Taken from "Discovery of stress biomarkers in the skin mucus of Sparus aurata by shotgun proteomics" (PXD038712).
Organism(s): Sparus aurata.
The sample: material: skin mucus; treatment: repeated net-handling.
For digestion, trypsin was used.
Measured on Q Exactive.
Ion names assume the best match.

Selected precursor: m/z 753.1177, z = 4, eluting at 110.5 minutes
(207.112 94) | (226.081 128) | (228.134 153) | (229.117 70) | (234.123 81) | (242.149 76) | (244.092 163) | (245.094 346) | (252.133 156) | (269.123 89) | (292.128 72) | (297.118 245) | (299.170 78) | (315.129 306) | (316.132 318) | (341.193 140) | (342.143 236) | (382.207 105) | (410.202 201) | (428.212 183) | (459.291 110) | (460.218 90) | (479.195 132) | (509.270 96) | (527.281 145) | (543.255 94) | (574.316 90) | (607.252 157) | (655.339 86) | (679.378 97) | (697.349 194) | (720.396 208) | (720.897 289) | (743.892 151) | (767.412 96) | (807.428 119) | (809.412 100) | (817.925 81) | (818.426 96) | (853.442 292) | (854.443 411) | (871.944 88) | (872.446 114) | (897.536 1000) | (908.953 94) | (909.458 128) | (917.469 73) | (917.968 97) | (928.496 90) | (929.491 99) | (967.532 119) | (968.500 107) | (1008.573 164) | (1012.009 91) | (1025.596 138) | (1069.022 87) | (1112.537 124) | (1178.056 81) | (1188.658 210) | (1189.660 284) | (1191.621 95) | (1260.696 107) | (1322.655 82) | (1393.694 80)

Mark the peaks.
| m/z | ion |
|---|---|
| 226.081 | b2-H2O |
| 244.092 | b2 |
| 297.118 | b3-H2O |
| 299.170 | internal NAL |
| 315.129 | b3 |
| 341.193 | y3 |
| 410.202 | b4-H2O |
| 428.212 | b4 |
| 509.270 | b5-H2O |
| 527.281 | b5 |
| 655.339 | b6 |
| 697.349 | y13^2 |
| 767.412 | y7 |
| 809.412 | y15-NH3^2 |
| 817.925 | y15^2 |
| 818.426 | y15^2 isotope |
| 853.442 | y16^2 |
| 854.443 | y8 |
| 908.953 | y17-NH3^2 |
| 909.458 | y17-NH3^2 isotope |
| 917.469 | y17^2 |
| 917.968 | y17^2 isotope |
| 967.532 | y9 |
| 1069.022 | y20^2 |
| 1112.537 | y21^2 |
| 1178.056 | y22^2 |
| 1191.621 | y11 |
| 1322.655 | y12 |
| 1393.694 | y13 |

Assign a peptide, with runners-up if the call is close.
ENALVQMSDSTQAQLAMSHLSGQQLHGK
Confidence: 99%

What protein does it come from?
Polypyrimidine tract-binding protein 1 (PTBP1, A0A671UKX6), residues 425 to 452.

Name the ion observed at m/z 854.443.
You are looking at y8 at m/z 854.443, which corresponds to the last 8 residues (SGQQLHGK), charge 1+.

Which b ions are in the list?
b2, b3, b4, b5 and b6.